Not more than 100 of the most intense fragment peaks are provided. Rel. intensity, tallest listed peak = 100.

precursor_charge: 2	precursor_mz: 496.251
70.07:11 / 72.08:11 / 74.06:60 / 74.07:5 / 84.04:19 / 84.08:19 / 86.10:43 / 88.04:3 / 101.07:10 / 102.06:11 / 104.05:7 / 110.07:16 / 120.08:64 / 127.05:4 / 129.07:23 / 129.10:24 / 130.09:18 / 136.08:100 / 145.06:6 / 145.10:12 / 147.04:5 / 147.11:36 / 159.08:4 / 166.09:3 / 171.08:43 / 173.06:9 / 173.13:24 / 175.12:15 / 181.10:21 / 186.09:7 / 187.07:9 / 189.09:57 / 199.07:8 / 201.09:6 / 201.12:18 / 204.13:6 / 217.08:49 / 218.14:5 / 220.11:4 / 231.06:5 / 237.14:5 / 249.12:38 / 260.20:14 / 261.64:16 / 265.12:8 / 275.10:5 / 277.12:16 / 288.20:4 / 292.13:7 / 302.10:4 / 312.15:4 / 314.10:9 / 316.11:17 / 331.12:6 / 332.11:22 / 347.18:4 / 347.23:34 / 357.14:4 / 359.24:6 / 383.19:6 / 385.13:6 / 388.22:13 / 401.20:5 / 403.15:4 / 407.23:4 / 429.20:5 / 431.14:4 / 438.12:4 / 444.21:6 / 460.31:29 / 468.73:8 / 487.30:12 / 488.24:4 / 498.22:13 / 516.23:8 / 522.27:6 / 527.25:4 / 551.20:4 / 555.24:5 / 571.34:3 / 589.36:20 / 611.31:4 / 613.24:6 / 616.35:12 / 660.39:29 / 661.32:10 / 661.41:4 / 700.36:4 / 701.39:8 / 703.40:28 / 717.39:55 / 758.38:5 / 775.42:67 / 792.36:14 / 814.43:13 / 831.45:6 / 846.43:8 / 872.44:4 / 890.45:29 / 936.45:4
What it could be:
1. TDDAEISIK 0.99
PTMs: none
Molecular formula: C41H70N10O18
Calculated monoisotopic mass: 990.4870 Da
Share of listed intensity explained: 43%
Bonds covered: 8 of 8
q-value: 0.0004
Protein: Piwi-like protein 2 (Piwil2, Q8CDG1)
Residues: 295-303
Protein's organism: Mus musculus
Neutral mass: 990.487 Da
Peak assignments: 147.11 is y1+ +K; 260.20 is y2+ +I; 347.23 is y3+ +S; 460.31 is y4+ +I; 589.36 is y5+ +E; 660.39 is y6+ +A; 775.42 is y7+ +D; 890.45 is y8+ +D; 217.08 is b2+ +TD; 332.11 is b3+ +D; 403.15 is b4+ +A; 129.10 is y1-H2O+; 130.09 is y1-NH3+; 571.34 is y5-H2O+; 872.44 is y8-H2O+; 199.07 is b2-H2O+; 314.10 is b3-H2O+; 385.13 is b4-H2O+; 74.06 is a1+; 189.09 is a2+; 302.10 is internal-DDA; 316.11 is internal-DAE; 401.20 is internal-AEIS; 429.20 is internal-DAEI; 431.14 is internal-DDAE; 84.04 is immonium E-H2O; 84.08 is immonium K-NH3; 86.10 is immonium L/I; 88.04 is immonium D; 102.06 is immonium E

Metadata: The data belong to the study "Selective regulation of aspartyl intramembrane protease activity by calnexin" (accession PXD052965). The biological source of the sample is Mus musculus. The protein sample was treated with trypsin for digestion. Data were collected on Q Exactive HF.